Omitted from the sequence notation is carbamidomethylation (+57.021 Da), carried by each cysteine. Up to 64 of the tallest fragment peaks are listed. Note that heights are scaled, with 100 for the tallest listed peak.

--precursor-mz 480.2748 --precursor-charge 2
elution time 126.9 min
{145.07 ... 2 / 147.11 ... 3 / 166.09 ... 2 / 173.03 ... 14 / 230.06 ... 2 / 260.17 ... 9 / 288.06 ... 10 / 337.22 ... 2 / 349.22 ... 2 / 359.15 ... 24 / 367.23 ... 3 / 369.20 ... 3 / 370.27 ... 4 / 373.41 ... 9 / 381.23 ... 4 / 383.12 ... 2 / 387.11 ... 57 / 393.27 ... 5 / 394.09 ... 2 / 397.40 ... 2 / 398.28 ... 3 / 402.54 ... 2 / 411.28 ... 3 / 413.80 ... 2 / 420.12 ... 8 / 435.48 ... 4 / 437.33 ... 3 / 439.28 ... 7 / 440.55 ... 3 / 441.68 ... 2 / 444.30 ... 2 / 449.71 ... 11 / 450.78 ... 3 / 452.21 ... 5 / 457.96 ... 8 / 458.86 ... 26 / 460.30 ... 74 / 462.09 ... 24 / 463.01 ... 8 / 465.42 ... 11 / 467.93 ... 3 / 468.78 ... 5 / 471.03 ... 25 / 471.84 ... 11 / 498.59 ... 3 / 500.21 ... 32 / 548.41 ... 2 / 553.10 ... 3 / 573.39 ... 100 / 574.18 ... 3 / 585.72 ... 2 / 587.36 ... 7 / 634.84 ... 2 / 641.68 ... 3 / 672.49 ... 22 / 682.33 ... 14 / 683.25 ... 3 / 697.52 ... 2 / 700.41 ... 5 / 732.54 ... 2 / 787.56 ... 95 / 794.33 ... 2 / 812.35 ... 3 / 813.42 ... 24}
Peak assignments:
y1 +K 147.11
y2 +L 260.17
y3 +I 373.41
y4 +S 460.30
y5 +L 573.39
y6 +V 672.49
y7 +D 787.56
b1 +(+43.01)-E 173.03
b2 +D 288.06
b3 +V 387.11
b4 +L 500.21
b5 +S 587.36
b6 +I 700.41
b7 +L 813.42
b3-H2O 369.20
b6-H2O 682.33
a1 145.07
a3 359.15
parent-H2O++ 471.03
b6-H2O iso1 683.25
Best match: (+43.01)-EDVLSILK [90%]
Mods: carbamylation on the N-terminus
Molecular formula: C42H74N10O15
Error: +1.6 ppm
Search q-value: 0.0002
Precursor neutral mass: 958.535 Da
Order taken from the database: none

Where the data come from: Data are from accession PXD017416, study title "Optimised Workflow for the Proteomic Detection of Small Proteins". Source species: Bacillus subtilis subsp. subtilis str. 168. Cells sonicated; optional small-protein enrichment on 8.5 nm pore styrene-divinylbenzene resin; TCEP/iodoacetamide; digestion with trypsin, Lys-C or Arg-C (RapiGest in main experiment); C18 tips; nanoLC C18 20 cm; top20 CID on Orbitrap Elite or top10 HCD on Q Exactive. Conditions of this sample: strain: 168 trp+; material: cells; extract: Lys-C digest; method: LTQ Orbitrap Elite, CID. Proteolytic enzyme: trypsin. Acquired with CID fragmentation. Fragment masses are of low resolution, good to about 0.5 m/z.